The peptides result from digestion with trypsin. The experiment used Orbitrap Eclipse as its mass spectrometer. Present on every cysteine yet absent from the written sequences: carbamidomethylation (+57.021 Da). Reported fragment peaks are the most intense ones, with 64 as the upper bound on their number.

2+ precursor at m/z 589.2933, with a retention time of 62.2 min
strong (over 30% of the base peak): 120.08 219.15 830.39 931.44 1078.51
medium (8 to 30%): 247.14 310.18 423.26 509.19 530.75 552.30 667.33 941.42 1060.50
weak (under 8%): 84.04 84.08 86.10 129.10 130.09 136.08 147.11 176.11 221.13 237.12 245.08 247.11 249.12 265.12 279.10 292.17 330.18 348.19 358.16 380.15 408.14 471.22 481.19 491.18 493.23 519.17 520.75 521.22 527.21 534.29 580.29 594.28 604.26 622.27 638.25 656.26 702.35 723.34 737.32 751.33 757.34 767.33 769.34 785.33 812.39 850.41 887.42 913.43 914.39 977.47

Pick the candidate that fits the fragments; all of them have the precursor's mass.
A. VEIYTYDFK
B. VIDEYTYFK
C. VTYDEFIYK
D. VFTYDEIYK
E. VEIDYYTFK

D

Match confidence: 99%
Peak annotations: y1 at 147.11 | y2 at 310.18 | y3 at 423.26 | y4 at 552.30 | y5 at 667.33 | y6 at 830.39 | y7 at 931.44 | y8 at 1078.51 | b2 at 247.14 | b3 at 348.19 | y1-H2O at 129.10 | y1-NH3 at 130.09 | y2-H2O at 292.17 | y4-H2O at 534.29 | y6-H2O at 812.39 | y7-H2O at 913.43 | y8-H2O at 1060.50 | y8-H2O^2 at 530.75 | b3-H2O at 330.18 | b6-H2O at 737.32 | a2 at 219.15 | parent-H2O^2 at 580.29 | int FT-CO at 221.13 | int TY-CO at 237.12 | int DE at 245.08 | int FT at 249.12 | int TY at 265.12 | int YD at 279.10 | int DEI at 358.16 | int TYD at 380.15 | int YDE at 408.14 | int TYDE at 509.19 | int YDEI at 521.22 | int FTYD at 527.21 | immonium E-H2O at 84.04 | immonium K-NH3 at 84.08 | immonium L/I at 86.10 | immonium F at 120.08 | immonium Y at 136.08